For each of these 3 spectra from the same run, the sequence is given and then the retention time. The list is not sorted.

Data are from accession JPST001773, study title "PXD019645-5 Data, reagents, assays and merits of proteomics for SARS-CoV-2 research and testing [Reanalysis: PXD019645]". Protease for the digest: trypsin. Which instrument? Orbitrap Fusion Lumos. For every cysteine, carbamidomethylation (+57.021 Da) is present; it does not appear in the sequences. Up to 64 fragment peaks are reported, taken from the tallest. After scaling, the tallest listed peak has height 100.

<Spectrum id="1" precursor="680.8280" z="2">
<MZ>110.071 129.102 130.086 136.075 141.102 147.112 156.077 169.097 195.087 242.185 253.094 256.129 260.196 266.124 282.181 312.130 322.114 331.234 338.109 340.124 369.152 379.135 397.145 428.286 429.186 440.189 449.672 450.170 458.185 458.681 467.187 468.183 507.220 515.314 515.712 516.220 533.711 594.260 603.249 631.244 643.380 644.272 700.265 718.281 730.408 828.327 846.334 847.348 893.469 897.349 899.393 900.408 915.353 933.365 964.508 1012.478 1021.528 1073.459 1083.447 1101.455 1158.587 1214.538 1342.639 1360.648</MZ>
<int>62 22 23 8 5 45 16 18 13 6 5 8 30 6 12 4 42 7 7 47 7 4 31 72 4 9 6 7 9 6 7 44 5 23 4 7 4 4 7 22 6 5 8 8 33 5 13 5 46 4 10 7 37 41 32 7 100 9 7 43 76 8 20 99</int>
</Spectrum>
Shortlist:
1) SDHGAYSQSPAIK (very high)
Annotation: y10 (1021.53), precursor (1360.65), y11 (1158.59), y4 (428.29), imm(H) (110.07), b3 (340.12), y8 (893.47), y1 (147.11), b5 (468.18), b11 (1101.46), b3-18 (322.11), b9 (933.37), b9-18 (915.35), y7 (730.41), y9 (964.51), b4 (397.15), y2 (260.20), y1-17 (130.09), y5 (515.31), y1-18 (129.10), b6 (631.24), int. PA (169.10), int. HG (195.09), b8 (846.33), int. PAI (282.18), b9-18^2 (458.19), a5 (440.19), a11 (1073.46), b7-18 (700.27), imm(Y) (136.08), int. SPA (256.13), b7 (718.28), b12 (1214.54), a6 (603.25), b9^2 (467.19), b5-18 (450.17), b11-18 (1083.45), a4 (369.15), y3 (331.23), y6 (643.38), int. HGA (266.12), y2-18 (242.19), int. DH (253.09), b8-18 (828.33), int. PA-28 (141.10), a3 (312.13), b4-18 (379.14), b10^2 (515.71), int. HGAY (429.19)
RT: 3.8 min

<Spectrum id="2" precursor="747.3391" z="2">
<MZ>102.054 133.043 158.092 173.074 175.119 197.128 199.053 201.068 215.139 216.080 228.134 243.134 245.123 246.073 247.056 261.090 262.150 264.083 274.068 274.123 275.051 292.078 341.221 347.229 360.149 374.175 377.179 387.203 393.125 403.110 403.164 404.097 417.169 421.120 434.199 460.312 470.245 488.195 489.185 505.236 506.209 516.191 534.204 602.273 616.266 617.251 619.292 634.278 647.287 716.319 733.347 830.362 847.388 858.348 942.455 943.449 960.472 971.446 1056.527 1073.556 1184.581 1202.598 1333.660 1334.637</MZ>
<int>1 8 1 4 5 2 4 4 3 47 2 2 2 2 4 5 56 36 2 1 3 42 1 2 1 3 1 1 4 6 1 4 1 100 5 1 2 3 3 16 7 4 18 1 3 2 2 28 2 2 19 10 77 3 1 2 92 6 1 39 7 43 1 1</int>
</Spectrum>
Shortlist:
1) CMEIINVEAGDSR (very high)
Annotation: b3 (421.12), y9 (960.47), y8 (847.39), y2 (262.15), y11 (1202.60), b2 (292.08), y10 (1073.56), a2 (264.08), y6 (634.28), y7 (733.35), b4 (534.20), y5 (505.24), y8-17 (830.36), a1 (133.04), a4 (506.21), y11-18 (1184.58), b3-18 (403.11), y4 (434.20), y1 (175.12), int. ME (261.09), a3 (393.13), b4-18 (516.19), int. EI-28 (215.14), int. MEI (374.18), y6-18 (616.27), y9-17 (943.45), y7-17 (716.32), int. IN (228.13), int. EI (243.13), y6-17 (617.25), b5 (647.29), b2-18 (274.07), a5 (619.29), y2-17 (245.12), y3-17 (360.15), imm(E) (102.05), y3 (377.18), y9-18 (942.46), y10-17 (1056.53), y1-17 (158.09), y4-17 (417.17)
RT: 10.2 min

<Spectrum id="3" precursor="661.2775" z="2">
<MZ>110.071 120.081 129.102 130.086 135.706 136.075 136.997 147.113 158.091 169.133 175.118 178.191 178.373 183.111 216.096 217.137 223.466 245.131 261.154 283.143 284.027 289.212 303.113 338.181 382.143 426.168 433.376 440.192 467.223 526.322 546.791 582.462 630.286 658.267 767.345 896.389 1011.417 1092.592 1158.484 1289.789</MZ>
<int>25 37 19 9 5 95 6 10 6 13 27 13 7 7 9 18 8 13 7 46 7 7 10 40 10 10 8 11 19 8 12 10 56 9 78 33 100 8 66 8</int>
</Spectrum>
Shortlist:
1) YFDEHYEYR (very high)
Annotation: y7 (1011.42), imm(Y) (136.08), y5 (767.35), y8 (1158.48), y4 (630.29), a2 (283.14), y2 (338.18), imm(F) (120.08), y6 (896.39), y1 (175.12), imm(H) (110.07), y3 (467.22), b3 (426.17), y1-17 (158.09)
RT: 6.5 min